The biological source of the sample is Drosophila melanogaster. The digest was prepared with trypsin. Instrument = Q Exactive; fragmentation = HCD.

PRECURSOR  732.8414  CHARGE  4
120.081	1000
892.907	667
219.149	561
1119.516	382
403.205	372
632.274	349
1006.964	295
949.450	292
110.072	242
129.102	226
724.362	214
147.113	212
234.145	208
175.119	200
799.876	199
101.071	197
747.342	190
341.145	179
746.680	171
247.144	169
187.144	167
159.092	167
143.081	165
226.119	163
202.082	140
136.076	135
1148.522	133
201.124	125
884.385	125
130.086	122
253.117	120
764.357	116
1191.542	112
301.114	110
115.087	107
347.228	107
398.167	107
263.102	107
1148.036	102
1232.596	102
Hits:
* VFDGQSGPQDLGEAYRPLNHDGGDGGNR: 0.90
Mods: none | Calculated mass: 2927.3183 Da | Error: +6.2 ppm | Intensity explained: 72% | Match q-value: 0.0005 | Source protein: Dosage compensation regulator mle (mle, P24785) | Protein positions: 109-136 | Order not fixed by the main ion series: V1-F2, D3-Q5, P8-Q9, G12-E13, Y15-D21, G22-D24, G25-N27
Fragment matches: 120.081 immonium F; 892.907 y17++; 219.149 a2; 1119.516 y21++; 403.205 y4; 632.274 y7; 1006.964 y19++; 949.450 y18++; 110.072 immonium H; 175.119 y1; 799.876 y15++; 101.071 immonium Q; 341.145 int(PQD); 746.680 y21+++; 247.144 b2; 226.119 int(PQ); 136.076 immonium Y; 884.385 y17-NH3++; 764.357 y14++; 1191.542 y23++; 301.114 int(DGQ); 398.167 int(GPQD); 263.102 int(FD); 1148.036 y22++